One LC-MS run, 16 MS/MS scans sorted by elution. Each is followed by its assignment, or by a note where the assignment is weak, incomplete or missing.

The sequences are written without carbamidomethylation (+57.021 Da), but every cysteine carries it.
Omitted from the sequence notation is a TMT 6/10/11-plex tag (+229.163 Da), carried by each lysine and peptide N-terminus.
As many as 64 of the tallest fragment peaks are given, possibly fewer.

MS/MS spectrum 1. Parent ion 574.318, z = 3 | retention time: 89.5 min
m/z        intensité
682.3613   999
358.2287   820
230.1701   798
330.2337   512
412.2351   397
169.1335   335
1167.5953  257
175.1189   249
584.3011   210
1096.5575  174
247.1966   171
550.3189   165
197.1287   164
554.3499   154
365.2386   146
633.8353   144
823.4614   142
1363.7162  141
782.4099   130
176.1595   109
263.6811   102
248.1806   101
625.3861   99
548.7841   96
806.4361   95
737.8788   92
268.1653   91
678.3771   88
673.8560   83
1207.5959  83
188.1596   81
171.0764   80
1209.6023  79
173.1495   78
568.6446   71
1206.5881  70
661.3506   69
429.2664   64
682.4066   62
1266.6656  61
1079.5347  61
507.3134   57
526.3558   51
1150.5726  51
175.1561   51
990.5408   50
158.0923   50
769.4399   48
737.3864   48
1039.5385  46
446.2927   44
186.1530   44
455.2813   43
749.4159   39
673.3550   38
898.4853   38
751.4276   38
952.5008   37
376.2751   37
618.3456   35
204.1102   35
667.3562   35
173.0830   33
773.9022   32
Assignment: QPVAGGM(ox)QPPPLQR
Match probability: 45%
Peak assignments:
mz,ion
175.1189,y1+
1039.5385,y9+
1096.5575,y10+
548.7841,y10++
1167.5953,y11+
584.3011,y11++
1266.6656,y12+
633.8353,y12++
1363.7162,y13+
682.3613,y13++
358.2287,b1+
455.2813,b2+
554.3499,b3+
625.3861,b4+
682.4066,b5+
158.0923,y1-NH3+
1079.5347,y10-NH3+
1150.5726,y11-NH3+
330.2337,a1+
526.3558,a3+
568.6446,precursor-NH3+++
169.1335,int. PV-CO
197.1287,int. PV
268.1653,int. PVA
230.1701,intact tag

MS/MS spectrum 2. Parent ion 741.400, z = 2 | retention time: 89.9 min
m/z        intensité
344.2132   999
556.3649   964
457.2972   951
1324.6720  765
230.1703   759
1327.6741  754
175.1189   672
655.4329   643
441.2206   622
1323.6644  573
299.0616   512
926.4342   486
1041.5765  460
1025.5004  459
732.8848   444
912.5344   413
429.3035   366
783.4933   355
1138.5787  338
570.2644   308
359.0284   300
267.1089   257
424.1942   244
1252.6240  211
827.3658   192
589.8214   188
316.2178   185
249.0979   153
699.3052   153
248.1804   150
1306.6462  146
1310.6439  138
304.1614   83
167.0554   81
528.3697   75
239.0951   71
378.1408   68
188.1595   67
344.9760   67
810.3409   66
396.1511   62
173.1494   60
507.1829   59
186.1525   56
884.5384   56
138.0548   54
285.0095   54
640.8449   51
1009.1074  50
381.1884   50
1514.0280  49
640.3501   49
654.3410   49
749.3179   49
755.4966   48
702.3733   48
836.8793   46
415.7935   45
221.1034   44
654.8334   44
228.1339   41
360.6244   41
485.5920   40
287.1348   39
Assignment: NLVVQEEHER
Match probability: 99%
Calculated mass: 1480.7837 Da
Peak assignments:
mz,ion
175.1189,y1+
304.1614,y2+
441.2206,y3+
570.2644,y4+
699.3052,y5+
827.3658,y6+
926.4342,y7+
1025.5004,y8+
1138.5787,y9+
344.2132,b1+
457.2972,b2+
556.3649,b3+
655.4329,b4+
783.4933,b5+
912.5344,b6+
1041.5765,b7+
589.8214,b8++
654.3410,b9++
287.1348,y2-NH3+
424.1942,y3-NH3+
810.3409,y6-NH3+
316.2178,a1+
429.3035,a2+
528.3697,a3+
755.4966,a5+
884.5384,a6+
732.8848,precursor-NH3++
228.1339,int. VQ
249.0979,int. EH-H2O
267.1089,int. EH
378.1408,int. EEH-H2O
396.1511,int. EEH
230.1703,intact tag

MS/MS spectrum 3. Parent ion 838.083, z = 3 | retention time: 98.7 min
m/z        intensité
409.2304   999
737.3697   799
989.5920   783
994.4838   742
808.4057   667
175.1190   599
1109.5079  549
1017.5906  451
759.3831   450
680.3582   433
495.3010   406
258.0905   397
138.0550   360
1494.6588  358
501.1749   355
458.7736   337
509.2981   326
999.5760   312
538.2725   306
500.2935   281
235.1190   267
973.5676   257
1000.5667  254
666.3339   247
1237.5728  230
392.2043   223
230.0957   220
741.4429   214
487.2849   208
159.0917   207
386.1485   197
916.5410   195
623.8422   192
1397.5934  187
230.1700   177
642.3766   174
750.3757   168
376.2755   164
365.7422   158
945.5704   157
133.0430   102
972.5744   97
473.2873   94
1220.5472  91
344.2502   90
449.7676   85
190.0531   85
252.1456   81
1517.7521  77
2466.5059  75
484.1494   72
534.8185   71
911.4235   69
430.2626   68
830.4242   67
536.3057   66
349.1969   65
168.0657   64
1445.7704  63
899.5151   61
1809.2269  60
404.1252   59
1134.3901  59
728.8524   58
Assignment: RATTVTGTPCQDWAAQEPHR as its M+1 isotope
Match probability: 99%
Calculated mass: 2510.2287 Da
Peak assignments:
mz,ion
175.1190,y1+
409.2304,y3+
538.2725,y4+
666.3339,y5+
737.3697,y6+
808.4057,y7+
994.4838,y8+
1109.5079,y9+
1237.5728,y10+
1397.5934,y11+
1494.6588,y12+
430.2626,b6++
916.5410,b7+
458.7736,b7++
1017.5906,b8+
509.2981,b8++
1517.7521,b12+
759.3831,b12++
392.2043,y3-NH3+
1220.5472,y10-NH3+
642.3766,b4-NH3+
741.4429,b5-NH3+
899.5151,b7-NH3+
449.7676,b7-H2O++
999.5760,b8-H2O+
1000.5667,b8-NH3+
500.2935,b8-H2O++
750.3757,b12-H2O++
989.5920,a8+
230.0957,int. PC-CO
235.1190,int. PH
258.0905,int. PC
386.1485,int. PCQ
404.1252,int. CQD
501.1749,int. PCQD
133.0430,C(cam) immonium
159.0917,W immonium
230.1700,intact tag

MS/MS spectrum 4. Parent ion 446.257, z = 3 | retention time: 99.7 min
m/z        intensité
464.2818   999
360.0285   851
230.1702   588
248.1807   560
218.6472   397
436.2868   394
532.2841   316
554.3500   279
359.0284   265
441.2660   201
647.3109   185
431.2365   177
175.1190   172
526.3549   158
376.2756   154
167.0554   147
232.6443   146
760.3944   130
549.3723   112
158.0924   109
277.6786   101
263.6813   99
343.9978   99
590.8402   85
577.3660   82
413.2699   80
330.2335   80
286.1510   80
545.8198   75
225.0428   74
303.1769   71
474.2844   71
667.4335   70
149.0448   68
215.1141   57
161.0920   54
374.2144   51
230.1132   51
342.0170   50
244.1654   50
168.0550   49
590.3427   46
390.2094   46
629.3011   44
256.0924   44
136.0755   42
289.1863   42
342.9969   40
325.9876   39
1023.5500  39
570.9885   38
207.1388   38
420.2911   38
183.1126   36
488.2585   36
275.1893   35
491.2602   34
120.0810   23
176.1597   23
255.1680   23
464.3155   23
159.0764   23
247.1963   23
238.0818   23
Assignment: PHILDTGAAGR
Match probability: 99%
Calculated mass: 1335.7462 Da
Peak assignments:
mz,ion
175.1190,y1+
303.1769,y3+
374.2144,y4+
431.2365,y5+
532.2841,y6+
647.3109,y7+
760.3944,y8+
464.2818,b2+
232.6443,b2++
577.3660,b3+
289.1863,b3++
158.0924,y1-NH3+
215.1141,y2-NH3+
286.1510,y3-NH3+
629.3011,y7-H2O+
436.2868,a2+
549.3723,a3+
230.1132,int. TGA
230.1702,intact tag

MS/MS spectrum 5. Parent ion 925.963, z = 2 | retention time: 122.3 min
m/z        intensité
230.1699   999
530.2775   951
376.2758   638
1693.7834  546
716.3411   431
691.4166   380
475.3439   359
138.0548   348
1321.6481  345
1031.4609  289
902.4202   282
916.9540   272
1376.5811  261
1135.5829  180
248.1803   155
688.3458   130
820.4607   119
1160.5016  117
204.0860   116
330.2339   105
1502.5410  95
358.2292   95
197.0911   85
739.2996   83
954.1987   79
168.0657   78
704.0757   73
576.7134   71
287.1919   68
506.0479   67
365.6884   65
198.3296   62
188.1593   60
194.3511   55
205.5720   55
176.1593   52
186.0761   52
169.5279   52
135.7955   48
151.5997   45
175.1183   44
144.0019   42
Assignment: GAGDGEWEESEVK
Match probability: 99%
Calculated mass: 1849.9100 Da
Peak assignments:
mz,ion
376.2758,y1+
475.3439,y2+
691.4166,y4+
820.4607,y5+
1135.5829,y7+
1321.6481,y9+
287.1919,b1+
358.2292,b2+
530.2775,b4+
716.3411,b6+
902.4202,b7+
1031.4609,b8+
1160.5016,b9+
1376.5811,b11+
330.2339,a2+
688.3458,a6+
916.9540,precursor-H2O++
230.1699,intact tag

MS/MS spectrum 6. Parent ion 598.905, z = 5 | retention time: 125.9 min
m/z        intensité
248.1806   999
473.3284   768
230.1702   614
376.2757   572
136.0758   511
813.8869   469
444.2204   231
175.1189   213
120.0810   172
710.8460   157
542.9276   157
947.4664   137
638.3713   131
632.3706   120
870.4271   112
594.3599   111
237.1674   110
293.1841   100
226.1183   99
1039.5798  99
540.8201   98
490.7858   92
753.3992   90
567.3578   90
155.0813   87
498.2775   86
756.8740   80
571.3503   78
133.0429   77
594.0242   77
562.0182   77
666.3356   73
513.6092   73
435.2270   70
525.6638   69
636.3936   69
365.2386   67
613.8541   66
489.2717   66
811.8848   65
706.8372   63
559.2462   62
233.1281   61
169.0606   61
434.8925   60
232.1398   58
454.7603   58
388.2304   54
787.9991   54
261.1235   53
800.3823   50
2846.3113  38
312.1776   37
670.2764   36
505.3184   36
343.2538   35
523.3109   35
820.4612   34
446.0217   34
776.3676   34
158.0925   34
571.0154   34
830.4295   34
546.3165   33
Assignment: TCRNPSGHCLVDLPGLEGCYPK as its M+2 isotope
Match probability: 90%
Calculated mass: 2987.4821 Da
Peak assignments:
mz,ion
376.2757,y1+
473.3284,y2+
237.1674,y2++
636.3936,y3+
706.8372,b10++
813.8869,b12++
542.9276,b12+++
870.4271,b13++
947.4664,b15++
133.0429,C(cam) immonium
136.0758,Y immonium
230.1702,intact tag

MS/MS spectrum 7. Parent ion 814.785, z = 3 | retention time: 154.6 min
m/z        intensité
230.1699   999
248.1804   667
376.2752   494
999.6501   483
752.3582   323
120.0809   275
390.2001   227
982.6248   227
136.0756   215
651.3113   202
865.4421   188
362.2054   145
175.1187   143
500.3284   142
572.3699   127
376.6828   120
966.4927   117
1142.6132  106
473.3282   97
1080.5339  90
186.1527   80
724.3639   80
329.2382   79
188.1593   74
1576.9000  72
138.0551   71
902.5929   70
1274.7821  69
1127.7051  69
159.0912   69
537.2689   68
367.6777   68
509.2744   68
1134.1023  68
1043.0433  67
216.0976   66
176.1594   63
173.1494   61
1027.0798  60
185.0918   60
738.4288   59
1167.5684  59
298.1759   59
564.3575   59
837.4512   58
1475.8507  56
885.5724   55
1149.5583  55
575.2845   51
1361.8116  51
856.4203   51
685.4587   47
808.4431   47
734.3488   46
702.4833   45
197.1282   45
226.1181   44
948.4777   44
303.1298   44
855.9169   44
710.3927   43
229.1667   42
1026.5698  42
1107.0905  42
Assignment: CFNTLTNSFQPSLLGRK as its M+1 isotope
Match probability: 99%
Calculated mass: 2440.3302 Da
Peak assignments:
mz,ion
376.2752,y1+
702.4833,y4+
902.5929,y6+
999.6501,y7+
500.3284,y7++
1127.7051,y8+
564.3575,y8++
1274.7821,y9+
1361.8116,y10+
1475.8507,y11+
738.4288,y11++
1576.9000,y12+
1026.5698,y16++
390.2001,b1+
537.2689,b2+
651.3113,b3+
752.3582,b4+
865.4421,b5+
966.4927,b6+
1080.5339,b7+
1167.5684,b8+
572.3699,y3-NH3+
685.4587,y4-NH3+
885.5724,y6-NH3+
982.6248,y7-NH3+
734.3488,b4-H2O+
948.4777,b6-H2O+
1149.5583,b8-H2O+
362.2054,a1+
509.2744,a2+
724.3639,a4+
837.4512,a5+
808.4431,precursor-H2O+++
185.0918,int. PS
216.0976,int. NT
226.1181,int. QP
298.1759,int. PSL
303.1298,int. TNS
120.0809,F immonium
230.1699,intact tag
1027.0798,y16++ isotope

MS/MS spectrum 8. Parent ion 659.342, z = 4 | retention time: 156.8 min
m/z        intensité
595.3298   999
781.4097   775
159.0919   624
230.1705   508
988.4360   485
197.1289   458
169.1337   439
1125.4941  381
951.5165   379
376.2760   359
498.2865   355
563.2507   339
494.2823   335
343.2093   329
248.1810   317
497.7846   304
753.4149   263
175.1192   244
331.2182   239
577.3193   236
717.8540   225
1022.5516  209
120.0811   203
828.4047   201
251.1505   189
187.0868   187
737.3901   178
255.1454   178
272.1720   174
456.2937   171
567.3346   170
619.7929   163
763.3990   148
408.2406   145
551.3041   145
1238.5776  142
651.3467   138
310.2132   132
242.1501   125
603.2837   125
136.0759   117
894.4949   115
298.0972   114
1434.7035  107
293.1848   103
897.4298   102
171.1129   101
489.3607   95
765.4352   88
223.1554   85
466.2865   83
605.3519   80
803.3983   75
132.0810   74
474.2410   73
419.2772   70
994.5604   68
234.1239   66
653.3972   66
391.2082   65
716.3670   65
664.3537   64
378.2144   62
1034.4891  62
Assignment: TYTWLGALPVLHCCM(ox)ELAPR as its M+1 isotope
Match probability: 65%
Lower-ranked matches: TYTWLGALP(ox)VLHCCMELAPR as its M+1 isotope (20%)
Positional isomers that this scan does not fully resolve.
Peak assignments for the leading candidate:
mz,ion
175.1192,y1+
272.1720,y2+
343.2093,y3+
456.2937,y4+
331.2182,b1+
494.2823,b2+
595.3298,b3+
781.4097,b4+
894.4949,b5+
951.5165,b6+
1022.5516,b7+
255.1454,y2-NH3+
828.4047,y7-CH4SO+
988.4360,y8-CH4SO+
1125.4941,y9-CH4SO+
1238.5776,y10-CH4SO+
1434.7035,y12-CH4SO+
577.3193,b3-H2O+
763.3990,b4-H2O+
466.2865,a2+
567.3346,a3+
753.4149,a4+
994.5604,a7+
169.1337,int. PV-CO
171.1129,int. LG
197.1289,int. PV
223.1554,int. LH-CO
242.1501,int. LGA
251.1505,int. LH
298.0972,int. HC
310.2132,int. LPV
136.0759,Y immonium
159.0919,W immonium
230.1705,intact tag

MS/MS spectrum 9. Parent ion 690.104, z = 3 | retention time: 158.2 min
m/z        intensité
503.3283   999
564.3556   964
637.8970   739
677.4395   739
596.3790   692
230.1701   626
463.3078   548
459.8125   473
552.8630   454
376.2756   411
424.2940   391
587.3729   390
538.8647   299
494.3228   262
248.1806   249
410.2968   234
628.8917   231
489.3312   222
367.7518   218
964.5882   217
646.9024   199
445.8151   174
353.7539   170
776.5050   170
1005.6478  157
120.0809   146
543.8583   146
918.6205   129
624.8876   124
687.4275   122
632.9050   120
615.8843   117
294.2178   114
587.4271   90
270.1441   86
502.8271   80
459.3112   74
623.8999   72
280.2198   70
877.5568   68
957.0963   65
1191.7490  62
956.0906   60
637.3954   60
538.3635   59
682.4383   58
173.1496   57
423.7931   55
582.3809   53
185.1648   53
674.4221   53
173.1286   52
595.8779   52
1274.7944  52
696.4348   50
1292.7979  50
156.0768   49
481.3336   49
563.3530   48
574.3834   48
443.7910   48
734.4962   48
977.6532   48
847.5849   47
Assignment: KFLASVSTVLTSK
Match probability: 99%
Calculated mass: 2067.2912 Da
Peak assignments:
mz,ion
376.2756,y1+
463.3078,y2+
564.3556,y3+
677.4395,y4+
776.5050,y5+
877.5568,y6+
964.5882,y7+
587.4271,b1+
294.2178,b1++
734.4962,b2+
367.7518,b2++
847.5849,b3+
424.2940,b3++
918.6205,b4+
459.8125,b4++
1005.6478,b5+
503.3283,b5++
552.8630,b6++
1191.7490,b7+
596.3790,b7++
1292.7979,b8+
646.9024,b8++
696.4348,b9++
494.3228,b5-H2O++
543.8583,b6-H2O++
587.3729,b7-H2O++
1274.7944,b8-H2O+
637.8970,b8-H2O++
687.4275,b9-H2O++
977.6532,a5+
120.0809,F immonium
230.1701,intact tag

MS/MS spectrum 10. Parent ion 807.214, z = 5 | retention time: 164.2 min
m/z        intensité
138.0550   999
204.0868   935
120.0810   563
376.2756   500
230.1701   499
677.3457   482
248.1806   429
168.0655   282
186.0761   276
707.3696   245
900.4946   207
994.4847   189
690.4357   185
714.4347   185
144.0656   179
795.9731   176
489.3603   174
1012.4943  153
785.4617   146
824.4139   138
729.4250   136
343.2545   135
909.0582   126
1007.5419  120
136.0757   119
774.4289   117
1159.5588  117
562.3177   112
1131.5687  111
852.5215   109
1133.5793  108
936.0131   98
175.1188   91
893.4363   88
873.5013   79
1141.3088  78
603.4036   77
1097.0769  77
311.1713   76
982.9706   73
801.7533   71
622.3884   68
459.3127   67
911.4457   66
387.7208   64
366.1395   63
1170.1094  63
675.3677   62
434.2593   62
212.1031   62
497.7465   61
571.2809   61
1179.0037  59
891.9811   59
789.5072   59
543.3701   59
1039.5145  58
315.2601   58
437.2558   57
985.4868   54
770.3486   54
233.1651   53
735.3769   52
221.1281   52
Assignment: FGQDFSTFLEAGVEM(ox)AGQAPSQEDRAQVVSNLK as its M+1 isotope
Match probability: 98%
Calculated mass: 4030.0148 Da
Peak assignments:
mz,ion
376.2756,y1+
489.3603,y2+
603.4036,y3+
690.4357,y4+
789.5072,y5+
622.3884,y9++
900.4946,y14++
936.0131,y15++
434.2593,b2+
562.3177,b3+
677.3457,b4+
824.4139,b5+
911.4457,b6+
1012.4943,b7+
1159.5588,b8+
891.9811,y14-NH3++
893.4363,b6-H2O+
994.4847,b7-H2O+
1131.5687,a8+
120.0810,F immonium
230.1701,intact tag

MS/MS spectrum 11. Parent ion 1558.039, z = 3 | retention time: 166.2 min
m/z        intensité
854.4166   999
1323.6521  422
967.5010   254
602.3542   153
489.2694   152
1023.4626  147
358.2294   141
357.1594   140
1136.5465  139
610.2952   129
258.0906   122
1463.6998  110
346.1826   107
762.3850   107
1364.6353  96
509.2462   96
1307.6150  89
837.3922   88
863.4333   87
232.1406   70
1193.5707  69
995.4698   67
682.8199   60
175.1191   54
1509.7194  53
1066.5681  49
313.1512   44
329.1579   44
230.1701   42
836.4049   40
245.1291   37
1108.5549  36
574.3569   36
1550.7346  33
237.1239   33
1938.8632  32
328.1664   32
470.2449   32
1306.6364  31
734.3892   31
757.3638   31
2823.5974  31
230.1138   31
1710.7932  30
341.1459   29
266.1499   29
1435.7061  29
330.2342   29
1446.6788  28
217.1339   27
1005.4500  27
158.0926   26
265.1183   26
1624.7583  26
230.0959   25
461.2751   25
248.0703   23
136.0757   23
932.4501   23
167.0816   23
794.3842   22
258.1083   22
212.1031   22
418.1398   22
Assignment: QMLCTCLGNGVSCQETAVTQTYGGNSNGEPCVLPFTYNGR as its M+2 isotope
Match probability: 70%
Lower-ranked matches: QMLCTCLGNGVSCQETAVTQTYGGNSN(deam)GEPCVLPFTYNGR as its M+1 isotope (15%)
The 1 Da shift has two readings: isotope or deamidation.
Peak assignments for the leading candidate:
mz,ion
175.1191,y1+
232.1406,y2+
346.1826,y3+
509.2462,y4+
610.2952,y5+
757.3638,y6+
854.4166,y7+
967.5010,y8+
1066.5681,y9+
1323.6521,y11+
1509.7194,y13+
1938.8632,y18+
358.2294,b1+
489.2694,b2+
602.3542,b3+
762.3850,b4+
863.4333,b5+
1023.4626,b6+
1136.5465,b7+
1193.5707,b8+
1307.6150,b9+
1364.6353,b10+
1463.6998,b11+
1550.7346,b12+
158.0926,y1-NH3+
329.1579,y3-NH3+
836.4049,y7-H2O+
837.3922,y7-NH3+
1306.6364,y11-NH3+
1005.4500,b6-H2O+
1446.6788,b11-NH3+
330.2342,a1+
461.2751,a2+
574.3569,a3+
734.3892,a4+
995.4698,a6+
1108.5549,a7+
1435.7061,a11+
212.1031,int. TQ-H2O
217.1339,int. PF-CO
230.0959,int. PC-CO
230.1138,int. TQ
237.1239,int. TY-CO
245.1291,int. PF
248.0703,int. SC
258.0906,int. PC
258.1083,int. QE
265.1183,int. TY
357.1594,int. PCV
418.1398,int. CQE
470.2449,int. PCVL
136.0757,Y immonium
230.1701,intact tag

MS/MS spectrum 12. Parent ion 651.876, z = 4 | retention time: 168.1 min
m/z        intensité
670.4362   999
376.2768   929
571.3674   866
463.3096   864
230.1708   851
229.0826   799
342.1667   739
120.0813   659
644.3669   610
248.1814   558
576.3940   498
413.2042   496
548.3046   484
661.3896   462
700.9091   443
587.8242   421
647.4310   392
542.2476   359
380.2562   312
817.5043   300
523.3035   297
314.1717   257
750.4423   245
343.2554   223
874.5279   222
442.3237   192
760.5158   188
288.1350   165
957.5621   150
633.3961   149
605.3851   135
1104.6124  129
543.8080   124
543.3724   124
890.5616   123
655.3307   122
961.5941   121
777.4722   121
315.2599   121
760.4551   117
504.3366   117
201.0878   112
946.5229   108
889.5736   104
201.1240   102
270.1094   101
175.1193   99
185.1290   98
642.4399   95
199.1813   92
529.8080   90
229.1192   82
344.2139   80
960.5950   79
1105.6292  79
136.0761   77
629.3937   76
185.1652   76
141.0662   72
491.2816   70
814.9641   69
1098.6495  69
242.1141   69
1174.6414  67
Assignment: IVEVFGTEVLLENGDINRK as its M+1 isotope
Match probability: 99%
Calculated mass: 2602.4736 Da
Peak assignments:
mz,ion
376.2768,y1+
380.2562,y4++
523.3035,y7++
1174.6414,y8+
587.8242,y8++
644.3669,y9++
700.9091,y10++
750.4423,y11++
814.9641,y12++
343.2554,b1+
442.3237,b2+
571.3674,b3+
670.4362,b4+
817.5043,b5+
874.5279,b6+
1104.6124,b8+
629.3937,y3-NH3+
957.5621,b7-H2O+
315.2599,a1+
543.3724,a3+
642.4399,a4+
201.1240,int. VE-CO
229.1192,int. VE
120.0813,F immonium
230.1708,intact tag

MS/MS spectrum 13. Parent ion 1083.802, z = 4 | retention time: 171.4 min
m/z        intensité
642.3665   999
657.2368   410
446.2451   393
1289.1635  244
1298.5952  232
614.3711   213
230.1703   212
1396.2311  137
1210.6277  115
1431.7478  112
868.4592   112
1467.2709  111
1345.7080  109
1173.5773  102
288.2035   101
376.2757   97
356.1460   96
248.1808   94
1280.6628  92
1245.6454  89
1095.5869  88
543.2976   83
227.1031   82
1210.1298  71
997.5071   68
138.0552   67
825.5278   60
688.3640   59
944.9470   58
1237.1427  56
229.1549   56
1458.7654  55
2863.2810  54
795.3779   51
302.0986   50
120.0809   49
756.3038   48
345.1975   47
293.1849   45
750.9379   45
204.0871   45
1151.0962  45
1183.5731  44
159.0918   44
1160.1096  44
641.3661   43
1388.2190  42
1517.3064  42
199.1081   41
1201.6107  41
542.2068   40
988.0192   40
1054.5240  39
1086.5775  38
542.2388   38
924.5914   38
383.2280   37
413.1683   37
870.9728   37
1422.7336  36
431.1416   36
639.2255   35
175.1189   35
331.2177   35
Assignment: TDPVPEEGEDVAATISATETLSEEEQEELRRELAK as its M+2 isotope
Match probability: 99%
Calculated mass: 4329.1753 Da
Peak assignments:
mz,ion
376.2757,y1+
750.9379,y10++
988.0192,y14++
1210.1298,y18++
1245.6454,y19++
1289.1635,y20++
1345.7080,y21++
1396.2311,y22++
1431.7478,y23++
1467.2709,y24++
331.2177,b1+
446.2451,b2+
543.2976,b3+
642.3665,b4+
868.4592,b6+
997.5071,b7+
1054.5240,b8+
1183.5731,b9+
1298.5952,b10+
870.9728,y12-H2O++
1086.5775,y16-NH3++
1151.0962,y17-NH3++
1201.6107,y18-NH3++
1237.1427,y19-NH3++
1422.7336,y23-H2O++
1458.7654,y24-NH3++
614.3711,a4+
199.1081,int. PE-CO
227.1031,int. PE
302.0986,int. GED
356.1460,int. PEE
413.1683,int. PEEG
431.1416,int. EGED
542.2068,int. PEEGE
657.2368,int. PEEGED
230.1703,intact tag
1210.6277,y18++ isotope

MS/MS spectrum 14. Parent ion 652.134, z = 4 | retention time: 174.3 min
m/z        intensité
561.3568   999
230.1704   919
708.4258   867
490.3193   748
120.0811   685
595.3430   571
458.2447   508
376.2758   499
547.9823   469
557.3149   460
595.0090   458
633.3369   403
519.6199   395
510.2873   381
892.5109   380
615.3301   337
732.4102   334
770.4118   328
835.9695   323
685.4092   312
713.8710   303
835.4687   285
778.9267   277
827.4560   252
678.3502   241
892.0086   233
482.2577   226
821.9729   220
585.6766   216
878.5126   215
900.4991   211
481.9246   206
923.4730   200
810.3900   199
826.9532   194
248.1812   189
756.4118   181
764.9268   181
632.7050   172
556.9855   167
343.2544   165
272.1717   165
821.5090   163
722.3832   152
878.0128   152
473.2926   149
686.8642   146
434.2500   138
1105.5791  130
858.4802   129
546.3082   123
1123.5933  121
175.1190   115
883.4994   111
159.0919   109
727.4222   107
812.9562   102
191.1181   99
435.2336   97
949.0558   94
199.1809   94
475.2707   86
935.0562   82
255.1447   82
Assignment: IINDREMRDAIILIFANK as its M+2 isotope
Match probability: 99%
Calculated mass: 2602.5035 Da
Peak assignments:
mz,ion
376.2758,y1+
490.3193,y2+
561.3568,y3+
708.4258,y4+
821.5090,y5+
343.2544,b1+
685.4092,b4+
686.8642,b9++
458.2447,b9+++
722.3832,b10++
481.9246,b10+++
778.9267,b11++
519.6199,b11+++
835.4687,b12++
557.3149,b12+++
892.0086,b13++
595.0090,b13+++
632.7050,b14+++
473.2926,y2-NH3+
678.3502,b9-NH3++
713.8710,b10-NH3++
770.4118,b11-NH3++
826.9532,b12-NH3++
883.4994,b13-NH3++
120.0811,F immonium
230.1704,intact tag
482.2577,b10+++ isotope
595.3430,b13+++ isotope
827.4560,b12-NH3++ isotope
835.9695,b12++ isotope
892.5109,b13++ isotope

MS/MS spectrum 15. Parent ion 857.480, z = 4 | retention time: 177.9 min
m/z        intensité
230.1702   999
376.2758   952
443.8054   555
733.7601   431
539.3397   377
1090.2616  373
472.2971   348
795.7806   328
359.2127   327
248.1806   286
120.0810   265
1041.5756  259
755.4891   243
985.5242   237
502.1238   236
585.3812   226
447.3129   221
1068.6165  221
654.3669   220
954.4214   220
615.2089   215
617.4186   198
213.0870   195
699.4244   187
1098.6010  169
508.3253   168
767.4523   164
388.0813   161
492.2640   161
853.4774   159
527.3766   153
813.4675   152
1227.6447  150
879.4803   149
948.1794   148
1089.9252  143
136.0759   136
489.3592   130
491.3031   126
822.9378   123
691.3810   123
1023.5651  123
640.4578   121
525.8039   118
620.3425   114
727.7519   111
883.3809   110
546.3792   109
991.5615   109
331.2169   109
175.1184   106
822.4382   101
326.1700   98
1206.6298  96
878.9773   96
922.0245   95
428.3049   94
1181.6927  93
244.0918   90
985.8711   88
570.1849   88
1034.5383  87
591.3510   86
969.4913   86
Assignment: ELINNLDADSLREVQQTLEELRAVAK as its M+1 isotope
Match probability: 98%
Calculated mass: 3424.8931 Da
Peak assignments:
mz,ion
376.2758,y1+
447.3129,y2+
546.3792,y3+
617.4186,y4+
443.8054,y6++
508.3253,y7++
922.0245,y14++
733.7601,y17+++
795.7806,y19+++
359.2127,b1+
472.2971,b2+
585.3812,b3+
699.4244,b4+
813.4675,b5+
1041.5756,b7+
1227.6447,b9+
1034.5383,b16++
991.5615,y15-NH3++
1023.5651,b7-H2O+
331.2169,a1+
230.1702,intact tag

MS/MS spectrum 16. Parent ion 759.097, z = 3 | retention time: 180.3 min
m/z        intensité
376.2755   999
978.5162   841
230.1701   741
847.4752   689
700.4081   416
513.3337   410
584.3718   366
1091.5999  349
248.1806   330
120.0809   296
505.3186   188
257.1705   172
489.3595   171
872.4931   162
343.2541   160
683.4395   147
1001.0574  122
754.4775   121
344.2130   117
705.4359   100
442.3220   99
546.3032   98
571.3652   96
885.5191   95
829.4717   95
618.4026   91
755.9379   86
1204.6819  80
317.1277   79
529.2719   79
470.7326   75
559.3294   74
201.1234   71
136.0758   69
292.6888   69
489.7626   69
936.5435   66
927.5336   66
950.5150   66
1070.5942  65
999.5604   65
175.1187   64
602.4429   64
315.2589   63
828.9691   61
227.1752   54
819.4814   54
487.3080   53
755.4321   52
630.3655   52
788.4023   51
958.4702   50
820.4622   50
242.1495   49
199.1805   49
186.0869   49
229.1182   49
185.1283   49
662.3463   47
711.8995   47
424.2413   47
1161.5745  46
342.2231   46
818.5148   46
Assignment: LVEEFMLLANMAVAHK as its M+1 isotope
Match probability: 99%
Calculated mass: 2273.2682 Da
Peak assignments:
mz,ion
376.2755,y1+
513.3337,y2+
257.1705,y2++
584.3718,y3+
292.6888,y3++
683.4395,y4+
342.2231,y4++
754.4775,y5+
885.5191,y6+
999.5604,y7+
1070.5942,y8+
343.2541,b1+
442.3220,b2+
571.3652,b3+
700.4081,b4+
847.4752,b5+
978.5162,b6+
1091.5999,b7+
1204.6819,b8+
829.4717,b5-H2O+
315.2589,a1+
819.4814,a5+
950.5150,a6+
185.1283,int. LA
186.0869,int. AN
199.1805,int. LL-CO
201.1234,int. VE-CO
227.1752,int. LL
229.1182,int. VE
242.1495,int. AVA
317.1277,int. ANM
120.0809,F immonium
230.1701,intact tag

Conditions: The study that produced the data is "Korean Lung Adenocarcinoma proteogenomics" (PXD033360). Sample species: Homo sapiens. Protein cleavage by trypsin. For these measurements the instrument was Q Exactive and fragmentation was done by HCD.